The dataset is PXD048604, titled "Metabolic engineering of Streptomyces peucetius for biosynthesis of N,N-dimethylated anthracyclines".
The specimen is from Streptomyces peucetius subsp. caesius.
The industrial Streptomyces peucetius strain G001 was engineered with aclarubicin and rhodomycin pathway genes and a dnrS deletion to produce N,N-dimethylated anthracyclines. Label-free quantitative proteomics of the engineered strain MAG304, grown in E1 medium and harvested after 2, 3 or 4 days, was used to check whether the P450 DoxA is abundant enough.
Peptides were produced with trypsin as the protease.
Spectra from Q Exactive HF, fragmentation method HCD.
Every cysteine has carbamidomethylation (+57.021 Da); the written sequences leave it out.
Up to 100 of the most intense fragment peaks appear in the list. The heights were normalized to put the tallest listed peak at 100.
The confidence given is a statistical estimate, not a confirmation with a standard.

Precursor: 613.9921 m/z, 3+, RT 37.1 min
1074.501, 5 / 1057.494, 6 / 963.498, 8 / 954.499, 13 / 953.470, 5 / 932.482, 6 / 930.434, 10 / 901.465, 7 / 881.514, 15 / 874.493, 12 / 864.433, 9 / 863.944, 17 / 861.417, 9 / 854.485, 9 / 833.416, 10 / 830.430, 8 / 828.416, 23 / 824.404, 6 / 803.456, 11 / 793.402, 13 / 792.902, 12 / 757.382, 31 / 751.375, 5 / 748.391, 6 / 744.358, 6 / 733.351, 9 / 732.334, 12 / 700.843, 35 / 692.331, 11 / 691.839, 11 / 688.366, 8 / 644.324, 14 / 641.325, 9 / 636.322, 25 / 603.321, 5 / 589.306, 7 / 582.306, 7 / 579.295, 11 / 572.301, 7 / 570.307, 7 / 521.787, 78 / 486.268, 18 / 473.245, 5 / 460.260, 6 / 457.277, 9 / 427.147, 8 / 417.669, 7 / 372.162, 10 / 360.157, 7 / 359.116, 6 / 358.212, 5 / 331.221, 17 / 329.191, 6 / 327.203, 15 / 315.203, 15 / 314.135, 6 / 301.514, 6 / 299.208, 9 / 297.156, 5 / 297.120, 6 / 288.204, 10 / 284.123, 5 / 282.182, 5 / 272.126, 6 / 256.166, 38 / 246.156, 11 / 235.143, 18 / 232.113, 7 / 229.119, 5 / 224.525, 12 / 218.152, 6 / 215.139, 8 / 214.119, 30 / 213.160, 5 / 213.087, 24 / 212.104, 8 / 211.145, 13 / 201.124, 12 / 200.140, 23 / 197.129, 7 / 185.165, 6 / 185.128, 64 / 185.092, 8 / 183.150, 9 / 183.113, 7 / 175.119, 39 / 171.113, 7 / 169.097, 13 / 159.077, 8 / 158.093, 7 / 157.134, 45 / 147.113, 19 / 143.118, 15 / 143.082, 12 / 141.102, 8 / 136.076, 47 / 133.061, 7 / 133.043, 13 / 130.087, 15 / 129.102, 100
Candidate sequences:
* LAAALENDAPLTAEERR (prob. 0.99)
PTMs: none
Molecular formula: C77H130N24O28
Intensity explained: 43%
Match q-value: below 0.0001
Measured neutral mass: 1838.954 Da
Ion assignments:
- a_2, 157.134
- y_1-NH3, 158.093
- y_1, 175.119
- b_2, 185.128
- internal AAA, 214.119
- b_3, 256.166
- internal APL, 282.182
- internal DAP, 284.123
- a_4, 299.208
- b_4, 327.203
- y_2, 331.221
- y_3, 460.260
- y_8²⁺, 486.268
- y_9²⁺, 521.787
- y_10²⁺, 579.295
- y_4, 589.306
- y_11²⁺, 636.322
- y_12-H2O²⁺, 691.839
- y_12-NH3²⁺, 692.331
- y_12²⁺, 700.843
- y_6-NH3, 744.358
- y_13²⁺, 757.382
- y_14²⁺, 792.902
- y_14²⁺ iso1, 793.402
- y_15²⁺, 828.416
- y_16²⁺, 863.944
- y_8-NH3, 954.499